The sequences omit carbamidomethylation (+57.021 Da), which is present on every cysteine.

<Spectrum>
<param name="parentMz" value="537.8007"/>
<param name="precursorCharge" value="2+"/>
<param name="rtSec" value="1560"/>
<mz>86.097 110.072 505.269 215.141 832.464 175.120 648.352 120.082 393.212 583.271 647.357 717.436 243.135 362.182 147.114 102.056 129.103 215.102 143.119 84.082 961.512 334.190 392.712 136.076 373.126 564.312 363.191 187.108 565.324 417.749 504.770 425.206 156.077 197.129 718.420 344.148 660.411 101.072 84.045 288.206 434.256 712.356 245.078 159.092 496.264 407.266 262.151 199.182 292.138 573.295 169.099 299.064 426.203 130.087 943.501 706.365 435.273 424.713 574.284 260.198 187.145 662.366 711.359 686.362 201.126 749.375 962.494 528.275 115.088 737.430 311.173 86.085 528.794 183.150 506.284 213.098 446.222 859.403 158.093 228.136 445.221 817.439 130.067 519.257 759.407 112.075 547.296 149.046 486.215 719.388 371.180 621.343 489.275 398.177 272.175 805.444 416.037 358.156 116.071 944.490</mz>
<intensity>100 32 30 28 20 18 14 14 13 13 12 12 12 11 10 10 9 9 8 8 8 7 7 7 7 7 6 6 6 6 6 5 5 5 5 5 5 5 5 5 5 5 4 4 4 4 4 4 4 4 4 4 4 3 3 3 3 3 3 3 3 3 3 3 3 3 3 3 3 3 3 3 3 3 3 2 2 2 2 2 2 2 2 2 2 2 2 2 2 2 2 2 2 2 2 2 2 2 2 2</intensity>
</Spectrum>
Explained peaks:
* 147.114 = y(1)
* 260.198 = y(2)
* 407.266 = y(3)
* 660.411 = y(5)
* 717.436 = y(6)
* 832.464 = y(7)
* 961.512 = y(8)
* 243.135 = b(2)
* 358.156 = b(3)
* 129.103 = y(1)-H2O
* 130.087 = y(1)-NH3
* 943.501 = y(8)-H2O
* 944.490 = y(8)-NH3
* 215.141 = a(2)
* 528.794 = precursor-H2O++
* 311.173 = int(GPK(+27.99))
* 426.203 = int(DGPK(+27.99))
* 84.045 = E-H2O immonium
* 84.082 = K-NH3 immonium
* 86.097 = L/I immonium
* 102.056 = E immonium
* 120.082 = F immonium
Possible identities:
1. LEDGPK(+27.99)FLK | 0.90
Elemental formula: C50H79N11O15
Monoisotopic mass: 1073.5757 Da
Precursor mass error: +10.4 ppm
Share of listed intensity explained: 40%
Bonds covered: 7 of 8
Measured neutral mass: 1073.587 Da

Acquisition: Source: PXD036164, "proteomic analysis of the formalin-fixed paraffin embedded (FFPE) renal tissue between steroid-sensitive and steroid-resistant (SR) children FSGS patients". The origin of the sample is Homo sapiens. The sample: material: kidney biopsy, formalin-fixed paraffin-embedded; clinical group: focal segmental glomerulosclerosis (children). Proteins were subjected to digestion with trypsin. Measured on Q Exactive HF (HCD).